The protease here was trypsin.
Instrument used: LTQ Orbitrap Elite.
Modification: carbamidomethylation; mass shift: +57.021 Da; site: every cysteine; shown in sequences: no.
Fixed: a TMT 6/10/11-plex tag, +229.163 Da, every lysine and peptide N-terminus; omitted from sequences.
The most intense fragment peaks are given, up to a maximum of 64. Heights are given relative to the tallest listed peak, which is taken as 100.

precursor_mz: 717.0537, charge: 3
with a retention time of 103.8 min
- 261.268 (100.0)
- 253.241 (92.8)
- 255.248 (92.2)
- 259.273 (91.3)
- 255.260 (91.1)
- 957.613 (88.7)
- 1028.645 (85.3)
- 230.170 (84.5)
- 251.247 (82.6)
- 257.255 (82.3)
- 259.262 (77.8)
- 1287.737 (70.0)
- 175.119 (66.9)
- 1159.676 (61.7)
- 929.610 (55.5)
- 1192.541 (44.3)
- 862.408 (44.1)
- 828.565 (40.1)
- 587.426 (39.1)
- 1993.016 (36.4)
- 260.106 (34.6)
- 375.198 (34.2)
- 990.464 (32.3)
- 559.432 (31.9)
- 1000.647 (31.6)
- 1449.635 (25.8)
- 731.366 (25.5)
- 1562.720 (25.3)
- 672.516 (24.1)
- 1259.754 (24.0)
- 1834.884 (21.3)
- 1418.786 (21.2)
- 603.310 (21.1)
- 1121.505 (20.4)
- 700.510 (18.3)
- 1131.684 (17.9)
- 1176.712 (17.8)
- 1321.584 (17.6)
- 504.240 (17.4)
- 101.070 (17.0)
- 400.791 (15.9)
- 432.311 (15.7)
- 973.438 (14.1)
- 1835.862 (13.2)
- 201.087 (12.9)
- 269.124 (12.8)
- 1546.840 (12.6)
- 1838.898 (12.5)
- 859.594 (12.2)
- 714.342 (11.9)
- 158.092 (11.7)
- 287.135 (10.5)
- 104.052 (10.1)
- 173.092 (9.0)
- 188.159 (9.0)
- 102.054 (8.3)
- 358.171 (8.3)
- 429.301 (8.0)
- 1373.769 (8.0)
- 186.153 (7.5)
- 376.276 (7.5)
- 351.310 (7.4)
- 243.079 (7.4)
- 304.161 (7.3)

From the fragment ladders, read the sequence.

Charge 3+ and m/z 717.0537 put the neutral mass of the precursor at 2148.139 Da.

y series, read from the C-terminus, starting from water plus a proton (19.018):
y1 175.119: +156.101 = R
y2 304.161: +129.042 = E
y3 375.198: +71.037 = A
y4 504.240: +129.042 = E
y5 603.310: +99.070 = V
y6 731.366: +128.056 = Q
y7 862.408: +131.042 = M
y8 990.464: +128.056 = Q
y9 1121.505: +131.041 = M
y10 1192.541: +71.036 = A
y11 1321.584: +129.043 = E
y12 1449.635: +128.051 = Q
y13 1562.720: +113.085 = L/I
From the last y ion to the whole peptide (MH+): 586.43 = K(+229.16) with the terminal +229.16

b ladder (N-terminus first), start = proton (1.007):
b1 587.426: +586.419 = K(+229.16) with the terminal +229.16
b2 700.510: +113.084 = L/I
b3 828.565: +128.055 = Q
b4 957.613: +129.048 = E
b5 1028.645: +71.032 = A
b7 1287.737: +259.092 = a gap that may be C(+57.02) + V, or M + Q (this step gives no order)
b8 1418.786: +131.049 = M
b9 1546.840: +128.054 = Q

Peptide match KIQEAMQMQVEAER; calc. mass 2148.144 Da. Telling L from I takes more than these masses.

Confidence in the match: 99%
Explained peaks:
101.070,imm(Q)
102.054,imm(E)
104.052,imm(M)
158.092,y(1)-NH3+
173.092,internal-EA-CO
175.119,y(1)+
201.087,internal-EA
230.170,tag ion
260.106,internal-MQ
287.135,y(2)-NH3+
304.161,y(2)+
358.171,y(3)-NH3+
375.198,y(3)+
504.240,y(4)+
559.432,a(1)+
587.426,b(1)+
603.310,y(5)+
672.516,a(2)+
700.510,b(2)+
714.342,y(6)-NH3+
731.366,y(6)+
828.565,b(3)+
862.408,y(7)+
929.610,a(4)+
957.613,b(4)+
973.438,y(8)-NH3+
990.464,y(8)+
1000.647,a(5)+
1028.645,b(5)+
1121.505,y(9)+
1192.541,y(10)+
1259.754,a(7)+
1287.737,b(7)+
1321.584,y(11)+
1418.786,b(8)+
1449.635,y(12)+
1546.840,b(9)+
1562.720,y(13)+